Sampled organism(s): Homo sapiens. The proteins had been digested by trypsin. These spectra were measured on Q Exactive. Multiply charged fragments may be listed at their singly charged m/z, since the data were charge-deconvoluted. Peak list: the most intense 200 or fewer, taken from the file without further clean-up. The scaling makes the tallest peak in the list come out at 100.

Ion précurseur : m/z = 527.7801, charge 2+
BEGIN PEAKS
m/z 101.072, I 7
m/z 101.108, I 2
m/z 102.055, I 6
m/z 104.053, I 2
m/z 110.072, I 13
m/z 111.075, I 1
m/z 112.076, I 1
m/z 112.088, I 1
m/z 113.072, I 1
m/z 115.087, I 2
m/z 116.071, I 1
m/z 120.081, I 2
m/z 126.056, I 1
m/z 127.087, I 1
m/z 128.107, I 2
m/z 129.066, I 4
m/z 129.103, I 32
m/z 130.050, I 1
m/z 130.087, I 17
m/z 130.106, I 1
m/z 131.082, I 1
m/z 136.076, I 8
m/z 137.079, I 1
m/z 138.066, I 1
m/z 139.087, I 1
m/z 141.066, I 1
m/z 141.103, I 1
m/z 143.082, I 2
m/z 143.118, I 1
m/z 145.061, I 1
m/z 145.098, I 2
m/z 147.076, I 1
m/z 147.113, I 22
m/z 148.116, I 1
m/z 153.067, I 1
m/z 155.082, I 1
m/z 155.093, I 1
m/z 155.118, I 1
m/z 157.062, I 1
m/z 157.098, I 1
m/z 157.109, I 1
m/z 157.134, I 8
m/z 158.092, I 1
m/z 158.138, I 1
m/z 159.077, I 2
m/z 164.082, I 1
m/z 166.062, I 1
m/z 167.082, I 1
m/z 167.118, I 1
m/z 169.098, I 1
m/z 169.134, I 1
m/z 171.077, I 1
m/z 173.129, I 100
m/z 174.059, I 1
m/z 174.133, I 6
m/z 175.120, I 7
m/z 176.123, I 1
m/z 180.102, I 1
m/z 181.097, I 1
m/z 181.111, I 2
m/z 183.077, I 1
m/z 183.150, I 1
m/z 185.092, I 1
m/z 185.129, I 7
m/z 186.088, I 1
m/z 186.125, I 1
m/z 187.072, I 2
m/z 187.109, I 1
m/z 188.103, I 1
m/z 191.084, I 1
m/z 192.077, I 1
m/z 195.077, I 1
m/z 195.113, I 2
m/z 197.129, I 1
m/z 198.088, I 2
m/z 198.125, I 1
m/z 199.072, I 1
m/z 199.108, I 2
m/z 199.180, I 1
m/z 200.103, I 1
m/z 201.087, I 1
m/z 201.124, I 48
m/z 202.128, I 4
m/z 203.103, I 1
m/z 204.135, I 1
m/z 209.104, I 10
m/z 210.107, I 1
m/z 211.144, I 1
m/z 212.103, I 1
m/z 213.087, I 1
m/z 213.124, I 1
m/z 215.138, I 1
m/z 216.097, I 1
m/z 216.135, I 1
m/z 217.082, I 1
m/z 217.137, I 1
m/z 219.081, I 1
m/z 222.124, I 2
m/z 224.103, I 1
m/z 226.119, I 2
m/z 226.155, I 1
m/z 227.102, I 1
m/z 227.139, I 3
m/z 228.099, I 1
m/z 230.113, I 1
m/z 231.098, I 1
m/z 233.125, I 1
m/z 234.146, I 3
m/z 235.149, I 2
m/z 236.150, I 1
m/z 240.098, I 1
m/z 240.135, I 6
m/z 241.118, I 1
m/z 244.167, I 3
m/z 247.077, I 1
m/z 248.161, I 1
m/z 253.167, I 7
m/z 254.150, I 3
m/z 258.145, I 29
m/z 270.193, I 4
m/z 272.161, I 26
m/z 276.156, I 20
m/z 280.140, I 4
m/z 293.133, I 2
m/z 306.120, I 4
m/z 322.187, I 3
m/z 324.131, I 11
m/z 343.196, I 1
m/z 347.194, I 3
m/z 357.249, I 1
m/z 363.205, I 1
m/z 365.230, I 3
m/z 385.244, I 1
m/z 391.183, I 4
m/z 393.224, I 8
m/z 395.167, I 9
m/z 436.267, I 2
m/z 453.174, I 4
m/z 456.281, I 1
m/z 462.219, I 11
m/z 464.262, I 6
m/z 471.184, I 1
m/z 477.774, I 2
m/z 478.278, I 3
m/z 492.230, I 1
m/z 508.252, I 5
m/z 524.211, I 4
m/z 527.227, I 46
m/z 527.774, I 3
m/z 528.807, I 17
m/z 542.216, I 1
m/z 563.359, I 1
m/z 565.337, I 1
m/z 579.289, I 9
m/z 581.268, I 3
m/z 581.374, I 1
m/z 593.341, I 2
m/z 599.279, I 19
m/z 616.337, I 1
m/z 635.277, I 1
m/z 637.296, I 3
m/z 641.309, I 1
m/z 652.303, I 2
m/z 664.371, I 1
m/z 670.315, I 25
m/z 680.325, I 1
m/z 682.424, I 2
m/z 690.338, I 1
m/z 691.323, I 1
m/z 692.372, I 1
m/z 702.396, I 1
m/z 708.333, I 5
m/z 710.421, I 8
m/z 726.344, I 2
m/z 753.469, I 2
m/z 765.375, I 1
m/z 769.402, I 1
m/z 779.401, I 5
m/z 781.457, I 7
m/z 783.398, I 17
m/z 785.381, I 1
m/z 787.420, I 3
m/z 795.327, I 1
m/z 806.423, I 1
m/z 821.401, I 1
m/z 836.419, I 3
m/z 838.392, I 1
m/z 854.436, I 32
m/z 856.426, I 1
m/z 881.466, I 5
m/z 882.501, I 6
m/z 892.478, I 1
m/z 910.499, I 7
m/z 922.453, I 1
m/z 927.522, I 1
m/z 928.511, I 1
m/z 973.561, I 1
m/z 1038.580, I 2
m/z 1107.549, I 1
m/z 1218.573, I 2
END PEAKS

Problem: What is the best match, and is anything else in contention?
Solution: SLALAHADEK
Assignment confidence: 99%

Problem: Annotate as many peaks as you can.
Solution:
- 147.113: y1+
- 276.156: y2+
- 391.183: y3+
- 462.219: y4+
- 599.279: y5+
- 670.315: y6+
- 783.398: y7+
- 854.436: y8+
- 201.124: b2+
- 272.161: b3+
- 385.244: b4+
- 456.281: b5+
- 593.341: b6+
- 664.371: b7+
- 779.401: b8+
- 129.103: y1-H2O+
- 130.087: y1-NH3+
- 258.145: y2-H2O+
- 581.268: y5-H2O+
- 652.303: y6-H2O+
- 836.419: y8-H2O+
- 254.150: b3-H2O+
- 173.129: a2+
- 244.167: a3+
- 357.249: a4+
- 157.134: internal-LA-CO
- 159.077: internal-AD-CO
- 185.129: internal-LA
- 187.072: internal-AD
- 209.104: internal-AH
- 280.140: internal-AHA
- 322.187: internal-LAH
- 324.131: internal-HAD
- 393.224: internal-ALAH
- 395.167: internal-AHAD
- 453.174: internal-HADE
- 101.108: Imm-K
- 102.055: Imm-E
- 110.072: Imm-H
- 111.075: Imm-H isotope
- 130.106: y1-H2O+ isotope
- 148.116: y1+ isotope
- 158.138: internal-LA-CO isotope
- 174.133: a2+ isotope
- 202.128: b2+ isotope
- 210.107: internal-AH isotope